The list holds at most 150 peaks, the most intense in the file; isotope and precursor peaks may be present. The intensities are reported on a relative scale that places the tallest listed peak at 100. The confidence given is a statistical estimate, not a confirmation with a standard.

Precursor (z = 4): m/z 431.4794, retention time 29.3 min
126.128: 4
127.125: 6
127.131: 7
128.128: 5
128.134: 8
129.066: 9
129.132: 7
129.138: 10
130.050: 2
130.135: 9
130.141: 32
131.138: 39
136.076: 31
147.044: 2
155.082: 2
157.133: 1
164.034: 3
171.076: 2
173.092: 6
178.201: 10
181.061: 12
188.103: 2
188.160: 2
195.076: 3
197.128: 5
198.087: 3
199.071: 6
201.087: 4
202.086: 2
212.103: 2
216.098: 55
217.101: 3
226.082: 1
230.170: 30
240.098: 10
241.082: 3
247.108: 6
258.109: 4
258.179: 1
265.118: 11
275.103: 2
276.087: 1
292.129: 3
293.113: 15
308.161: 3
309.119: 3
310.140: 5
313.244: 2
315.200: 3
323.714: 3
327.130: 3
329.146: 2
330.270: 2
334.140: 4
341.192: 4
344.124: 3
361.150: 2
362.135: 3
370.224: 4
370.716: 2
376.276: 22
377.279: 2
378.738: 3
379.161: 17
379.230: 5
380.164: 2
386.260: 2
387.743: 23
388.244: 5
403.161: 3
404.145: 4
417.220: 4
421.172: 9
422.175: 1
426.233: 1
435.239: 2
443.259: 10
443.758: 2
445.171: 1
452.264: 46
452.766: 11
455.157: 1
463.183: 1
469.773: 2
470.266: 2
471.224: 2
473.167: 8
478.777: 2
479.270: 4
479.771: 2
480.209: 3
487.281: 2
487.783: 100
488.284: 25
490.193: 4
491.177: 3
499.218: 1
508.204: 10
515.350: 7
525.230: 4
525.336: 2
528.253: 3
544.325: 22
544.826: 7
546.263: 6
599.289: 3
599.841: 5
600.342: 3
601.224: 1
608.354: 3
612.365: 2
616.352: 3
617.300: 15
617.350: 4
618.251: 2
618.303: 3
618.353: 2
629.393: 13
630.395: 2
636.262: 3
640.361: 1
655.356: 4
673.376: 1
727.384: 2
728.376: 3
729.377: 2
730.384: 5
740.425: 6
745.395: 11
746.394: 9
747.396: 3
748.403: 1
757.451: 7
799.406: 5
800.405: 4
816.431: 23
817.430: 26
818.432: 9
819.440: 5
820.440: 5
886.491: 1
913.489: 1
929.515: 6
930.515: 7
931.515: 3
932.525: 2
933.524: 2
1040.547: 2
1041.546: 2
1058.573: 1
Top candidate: SQYEQLAEQNRK[TMT6plex] (0.99)
Modified residues: a TMT 6/10/11-plex tag on K12
Monoisotopic mass: 1721.8900 Da
Mass error: -0.8 ppm
Cleavages seen: 9 of 11
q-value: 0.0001
Organism: Homo sapiens
Observed mass: 1721.888 Da
Explained peaks:
126.13  tag reporter
127.13  tag reporter
127.13  tag reporter
128.13  tag reporter
128.13  tag reporter
129.13  tag reporter
129.14  tag reporter
130.14  tag reporter
130.14  tag reporter
131.14  tag reporter
136.08  immonium Y
173.09  int. AE-CO
188.10  a2
198.09  b2-H2O
199.07  b2-NH3
201.09  int. AE
216.10  b2
217.10  b2 iso1
230.17  cleaved tag
240.10  int. EQ-H2O
258.11  int. EQ
258.18  y2-NH3^2
265.12  int. YE-CO
275.10  int. YE-H2O
292.13  int. QY
293.11  int. YE
315.20  y3-NH3^2
323.71  y3^2
329.15  int. AEQ
361.15  b3-H2O
362.14  b3-NH3
376.28  y1
377.28  y1 iso1
379.16  b3
379.23  y4-NH3^2
380.16  b3 iso1
387.74  y4^2
388.24  y4^2 iso1
403.16  int. QYE-H2O
421.17  int. QYE
422.18  int. QYE iso1
443.26  y5-H2O^2
443.76  y5-H2O^2 iso1
452.26  y5^2
452.77  y5^2 iso1
478.78  y6-H2O^2
479.27  y6-NH3^2
479.77  y6-NH3^2 iso1
480.21  a4
487.78  y6^2
488.28  y6^2 iso1
490.19  b4-H2O
491.18  b4-NH3
508.20  b4
515.35  y2-NH3
528.25  int. EQNR
544.33  y7^2
544.83  y7^2 iso1
599.84  y8-NH3^2
600.34  y8-NH3^2 iso1
608.35  y8^2
618.25  b5-H2O
629.39  y3-NH3
630.40  y3-NH3 iso1
636.26  b5
745.40  y10-H2O^2
757.45  y4-NH3
886.49  y5-NH3

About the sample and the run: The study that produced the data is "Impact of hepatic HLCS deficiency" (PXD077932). Derived from Mus musculus. Experimental condition: run type: fraction series; material: liver; genotype: Hlcs floxed; time: 24 h fasted; tmt mix: eGFP-injected control and iCre-injected Hlcs liver knockout; fraction: 5. The protease here was trypsin. Setup: Orbitrap Fusion Lumos, HCD.